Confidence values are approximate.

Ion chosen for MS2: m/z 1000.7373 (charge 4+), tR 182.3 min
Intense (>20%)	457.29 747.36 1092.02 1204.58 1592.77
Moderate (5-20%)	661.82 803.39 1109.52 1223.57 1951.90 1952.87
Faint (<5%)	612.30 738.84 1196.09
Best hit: RLGNEGYTFANVNGVPQPNDQDHTVDIMFVVDPGKR, 0.60 or other, 0.40
Peak labels:
457.29 y4
612.30 b11^2
661.82 b12^2
738.84 b14-17^2
747.36 b14^2
803.39 y21^3
1092.02 y19^2
1109.52 b10
1204.58 y21^2
1223.57 b11
1592.77 b15

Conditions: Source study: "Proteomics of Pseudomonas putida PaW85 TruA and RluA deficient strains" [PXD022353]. Biological source: Pseudomonas putida KT2440. Proteolytic enzyme: trypsin. Instrument of acquisition: LTQ Orbitrap XL.